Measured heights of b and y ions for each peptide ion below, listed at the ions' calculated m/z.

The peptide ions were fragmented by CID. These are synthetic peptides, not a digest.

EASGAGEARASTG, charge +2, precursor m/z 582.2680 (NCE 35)
- 1034.486;1% y12
- 987.449;17% b11
- 963.449;16% y11
- 900.417;8% b10
- 876.417;14% y10
- 829.380;14% b9
- 819.396;13% y9
- 748.358;100% y8
- 691.337;16% y7
- 673.279;9% b8
- 602.242;5% b7
- 562.294;48% y6
- 544.752;67% b12++
- 517.747;12% y12++
- 494.228;11% b11++
- 491.257;21% y5
- 482.228;32% y11++
- 473.199;13% b6
- 450.712;3% b10++
- 438.712;4% y10++
- 416.178;20% b5
- 415.194;1% b9++
- 410.201;2% y9++
- 345.140;2% b4
- 335.156;3% y4
- 281.651;3% y6++
- 264.119;5% y3
- 201.087;3% b2
- 177.087;6% y2

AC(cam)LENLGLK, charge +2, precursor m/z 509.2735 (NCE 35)
- 871.434;4% b8
- 786.472;100% y7
- 758.350;2% b7
- 701.329;4% b6
- 673.388;52% y6
- 588.245;1% b5
- 544.345;12% y5
- 474.202;30% b4
- 430.302;4% y4
- 345.159;13% b3
- 317.218;10% y3
- 260.197;2% y2
- 232.075;38% b2
- 215.655;17% y4++

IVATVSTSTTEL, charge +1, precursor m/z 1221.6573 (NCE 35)
- 1090.563;100% b11
- 1009.505;22% y10
- 961.520;22% b10
- 938.468;18% y9
- 860.472;18% b9
- 837.420;12% y8
- 759.425;12% b8
- 738.352;35% y7
- 672.393;15% b7
- 651.320;8% y6
- 571.345;15% b6
- 484.313;10% b5

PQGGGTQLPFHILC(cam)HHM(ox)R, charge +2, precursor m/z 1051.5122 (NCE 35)
- 1780.870;12% b16
- 1643.811;25% b15
- 1476.735;12% y11
- 1363.651;100% y10
- 1346.722;25% b13
- 1233.637;25% b12
- 1120.553;25% b11
- 1119.530;12% y8
- 983.495;25% b10
- 982.471;25% y7
- 938.957;50% y16++
- 869.387;38% y6
- 756.303;12% y5
- 739.373;38% b8
- 626.289;12% b7